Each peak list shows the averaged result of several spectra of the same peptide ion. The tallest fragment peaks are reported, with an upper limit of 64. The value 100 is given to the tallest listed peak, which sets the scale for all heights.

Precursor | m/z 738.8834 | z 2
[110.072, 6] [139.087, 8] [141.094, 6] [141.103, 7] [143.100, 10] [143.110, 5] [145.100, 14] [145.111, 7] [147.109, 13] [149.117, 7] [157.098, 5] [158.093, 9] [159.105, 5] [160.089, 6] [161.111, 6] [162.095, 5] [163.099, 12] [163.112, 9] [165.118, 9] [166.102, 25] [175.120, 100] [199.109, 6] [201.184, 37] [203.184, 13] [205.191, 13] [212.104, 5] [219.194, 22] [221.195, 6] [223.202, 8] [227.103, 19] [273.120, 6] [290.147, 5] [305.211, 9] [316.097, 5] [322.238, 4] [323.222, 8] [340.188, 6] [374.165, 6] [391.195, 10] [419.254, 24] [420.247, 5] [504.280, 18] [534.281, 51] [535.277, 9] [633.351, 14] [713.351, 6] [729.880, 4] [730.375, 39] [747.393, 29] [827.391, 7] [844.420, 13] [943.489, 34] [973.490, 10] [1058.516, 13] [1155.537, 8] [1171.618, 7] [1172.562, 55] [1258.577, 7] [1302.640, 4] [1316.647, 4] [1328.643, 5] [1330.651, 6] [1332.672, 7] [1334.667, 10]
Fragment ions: 175.120 y(1) +R, 290.147 y(2) +D, 391.195 y(3) +T, 504.280 y(4) +I, 730.375 y(6) +PE, 943.489 y(8) +VN, 1058.516 y(9) +D, 419.254 b(1) +(+304.21)-N, 534.281 b(2) +D, 633.351 b(3) +V, 747.393 b(4) +N, 973.490 b(6) +PE, 1302.640 b(9) +ITD, 158.093 y(1)-NH3, 273.120 y(2)-NH3, 374.165 y(3)-NH3, 713.351 y(6)-NH3, 729.880 parent-H2O^2+, 199.109 PE-CO internal, 212.104 NP internal, 227.103 PE internal, 340.188 PEI internal, 305.211 whole tag, 535.277 b(2) isotope
Proposed peptide: (+304.21)-NDVNPEITDR [99%]
Modifications: an iTRAQ 8-plex tag on the N-terminus; Chemical formula: C54[13C]7H101N18[15N]O23; Matched intensity: 51%; Backbone bonds with an ion: 8 of 9; Residues the ladder does not order: P5-E6

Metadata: The biological source of the sample is Escherichia coli. How were the ions fragmented? By HCD.